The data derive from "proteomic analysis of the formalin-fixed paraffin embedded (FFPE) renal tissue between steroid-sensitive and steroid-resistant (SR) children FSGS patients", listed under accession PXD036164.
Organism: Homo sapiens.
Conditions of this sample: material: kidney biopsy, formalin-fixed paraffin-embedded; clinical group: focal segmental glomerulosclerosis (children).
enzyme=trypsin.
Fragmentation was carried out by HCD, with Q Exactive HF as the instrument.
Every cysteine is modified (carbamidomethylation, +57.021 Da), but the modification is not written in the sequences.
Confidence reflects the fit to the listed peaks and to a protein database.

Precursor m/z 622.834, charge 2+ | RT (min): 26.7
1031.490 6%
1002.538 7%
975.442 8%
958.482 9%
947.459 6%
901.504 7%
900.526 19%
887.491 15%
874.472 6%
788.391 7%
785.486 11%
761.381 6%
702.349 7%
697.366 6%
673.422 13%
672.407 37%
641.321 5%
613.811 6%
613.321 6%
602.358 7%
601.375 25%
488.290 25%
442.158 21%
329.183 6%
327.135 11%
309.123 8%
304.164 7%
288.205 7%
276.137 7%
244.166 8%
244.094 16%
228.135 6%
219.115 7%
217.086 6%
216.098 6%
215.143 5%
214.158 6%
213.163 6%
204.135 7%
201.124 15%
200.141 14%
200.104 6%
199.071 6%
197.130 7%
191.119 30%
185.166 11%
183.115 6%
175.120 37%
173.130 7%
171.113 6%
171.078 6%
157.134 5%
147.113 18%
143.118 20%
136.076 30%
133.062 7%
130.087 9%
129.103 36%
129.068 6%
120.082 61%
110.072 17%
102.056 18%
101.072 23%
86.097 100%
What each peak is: L/I immonium 86.10, y1 175.12, y6 672.41, y5 601.38, y4 488.29, Q immonium 101.07, b4-H2O 442.16, y8 900.53, a1 102.06, b3-H2O 327.14, y7 785.49, y2 304.16, b2-H2O 199.07, precursor-H2O^2+ 613.81, b2 217.09
Matches:
1) ESQDLAIAIER, 0.99
Mods: none
Monoisotopic mass: 1243.6408 Da
Intensity explained: 40%
Species: Homo sapiens
Precursor neutral mass: 1243.653 Da